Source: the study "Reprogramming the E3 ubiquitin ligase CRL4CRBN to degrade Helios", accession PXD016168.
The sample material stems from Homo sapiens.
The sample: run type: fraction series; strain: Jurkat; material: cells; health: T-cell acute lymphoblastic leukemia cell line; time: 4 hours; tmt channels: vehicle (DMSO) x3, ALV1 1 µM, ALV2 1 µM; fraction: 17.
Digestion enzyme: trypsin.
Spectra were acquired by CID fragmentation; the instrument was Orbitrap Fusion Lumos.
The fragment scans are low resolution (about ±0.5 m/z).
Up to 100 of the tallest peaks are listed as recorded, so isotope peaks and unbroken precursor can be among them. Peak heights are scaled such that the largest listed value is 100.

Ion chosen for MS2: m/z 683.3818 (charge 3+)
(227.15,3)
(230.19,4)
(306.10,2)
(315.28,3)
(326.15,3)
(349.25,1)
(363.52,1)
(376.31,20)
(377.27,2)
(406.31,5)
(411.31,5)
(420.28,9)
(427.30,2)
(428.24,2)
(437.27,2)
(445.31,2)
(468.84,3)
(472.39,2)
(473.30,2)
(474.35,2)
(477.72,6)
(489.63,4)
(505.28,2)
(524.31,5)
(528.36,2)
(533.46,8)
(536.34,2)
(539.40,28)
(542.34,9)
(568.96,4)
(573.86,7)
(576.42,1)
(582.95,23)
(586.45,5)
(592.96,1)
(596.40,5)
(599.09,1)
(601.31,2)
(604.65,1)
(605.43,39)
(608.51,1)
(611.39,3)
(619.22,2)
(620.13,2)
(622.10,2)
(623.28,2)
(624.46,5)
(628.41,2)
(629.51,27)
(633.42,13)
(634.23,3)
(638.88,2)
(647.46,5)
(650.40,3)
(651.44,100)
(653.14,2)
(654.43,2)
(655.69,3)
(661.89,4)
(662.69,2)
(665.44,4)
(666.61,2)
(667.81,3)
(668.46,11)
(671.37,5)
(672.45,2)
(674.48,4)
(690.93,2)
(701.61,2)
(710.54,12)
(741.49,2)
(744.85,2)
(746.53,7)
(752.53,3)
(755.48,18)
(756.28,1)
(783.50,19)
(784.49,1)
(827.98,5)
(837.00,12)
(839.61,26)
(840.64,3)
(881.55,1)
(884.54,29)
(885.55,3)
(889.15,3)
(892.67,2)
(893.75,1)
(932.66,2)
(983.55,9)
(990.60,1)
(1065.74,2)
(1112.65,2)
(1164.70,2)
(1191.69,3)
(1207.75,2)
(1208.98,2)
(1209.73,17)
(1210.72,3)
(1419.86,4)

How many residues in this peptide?
Peptide length = 14 residues.

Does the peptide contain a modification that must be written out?
Yes, this peptide has a TMT 6/10/11-plex tag on K4 and a TMT 6/10/11-plex tag on K14.

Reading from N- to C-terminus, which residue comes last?
Lysine (K).

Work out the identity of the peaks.
- b4++, 315.28
- y1+, 376.31
- y1+ isotope, 377.27
- b6++, 420.28
- b7++, 468.84
- b8++, 533.46
- y2+, 539.40
- b9++, 582.95
- y8-H2O++, 596.40
- y8++, 605.43
- b4-H2O+, 611.39
- b10-H2O++, 624.46
- b4+, 629.51
- b10++, 633.42
- y3-H2O+, 650.40
- y3-NH3+, 651.44
- y9++, 661.89
- y3+, 668.46
- y10++, 710.54
- b12++, 755.48
- y4+, 783.50
- y4+ isotope, 784.49
- b13++, 837.00
- b6+, 839.61
- b6+ isotope, 840.64
- y5+, 884.54
- y5+ isotope, 885.55
- y11++, 889.15
- y6+, 983.55
- y7+, 1112.65
- b9+, 1164.70
- y8-H2O+, 1191.69
- y8+, 1209.73
- y8+ isotope, 1210.72
- y10+, 1419.86

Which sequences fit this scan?
SPSK[+229.1629]PLPEVTDEYK[+229.1629] (near certain)

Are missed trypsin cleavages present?
Zero.

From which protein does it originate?
Lupus La protein (SSB, P05455), residues 92 to 105.

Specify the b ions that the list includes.
b4, b6, b7, b8, b9, b10, b12 and b13.